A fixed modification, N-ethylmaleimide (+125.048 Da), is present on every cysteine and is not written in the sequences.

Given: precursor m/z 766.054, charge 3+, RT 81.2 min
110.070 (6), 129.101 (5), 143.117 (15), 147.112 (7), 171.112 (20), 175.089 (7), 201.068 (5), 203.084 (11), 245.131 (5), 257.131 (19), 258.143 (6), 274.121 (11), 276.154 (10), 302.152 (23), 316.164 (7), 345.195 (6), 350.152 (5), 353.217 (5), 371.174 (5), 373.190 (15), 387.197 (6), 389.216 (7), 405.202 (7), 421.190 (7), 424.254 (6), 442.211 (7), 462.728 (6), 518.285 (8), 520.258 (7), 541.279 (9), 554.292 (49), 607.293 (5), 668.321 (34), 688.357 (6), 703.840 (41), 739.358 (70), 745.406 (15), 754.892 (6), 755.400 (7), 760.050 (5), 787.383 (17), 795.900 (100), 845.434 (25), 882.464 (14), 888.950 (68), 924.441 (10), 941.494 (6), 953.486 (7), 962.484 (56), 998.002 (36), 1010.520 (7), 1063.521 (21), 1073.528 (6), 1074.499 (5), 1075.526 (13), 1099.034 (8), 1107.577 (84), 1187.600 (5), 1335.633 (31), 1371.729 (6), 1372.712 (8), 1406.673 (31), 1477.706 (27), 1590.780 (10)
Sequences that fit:
* VAMAFSVLAACPGAHGAVLEEK (prob. 0.99)
Monoisotopic mass: 2295.1392 Da | Explained intensity: 86% | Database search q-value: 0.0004 | Measured neutral mass: 2295.140 Da
What each peak is: H immonium = 110.070, y1-H2O = 129.101, a2 = 143.117, y1 = 147.112, b2 = 171.112, int. AM-CO = 175.089, int. AM = 203.084, y2-H2O = 258.143, int. AMA = 274.121, y2 = 276.154, b3 = 302.152, a4 = 345.195, int. MAF = 350.152, b4 = 373.190, y3 = 405.202, int. AMAF = 421.190, y4 = 518.285, b5 = 520.258, y11(2+) = 554.292, b6 = 607.293, y12(2+) = 668.321, y13(2+) = 703.840, y14(2+) = 739.358, y7 = 745.406, p-H2O(3+) = 760.050, y15-NH3(2+) = 787.383, y15(2+) = 795.900, y16(2+) = 845.434, y8 = 882.464, y17(2+) = 888.950, y18-H2O(2+) = 953.486, y18(2+) = 962.484, y19(2+) = 998.002, y10 = 1010.520, y20(2+) = 1063.521, b21(2+) = 1075.526, y21(2+) = 1099.034, y11 = 1107.577, y12 = 1335.633, y13 = 1406.673, y14 = 1477.706, y15 = 1590.780

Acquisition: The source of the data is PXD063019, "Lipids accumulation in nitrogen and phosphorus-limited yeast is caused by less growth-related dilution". Organisms in this study: Yarrowia lipolytica and Rhodotorula toruloides. Experimental condition: strain: IFO0880; material: cells; method: label-free data-dependent acquisition, Orbitrap Fusion Lumos. The protease here was trypsin. Which fragmentation method? HCD.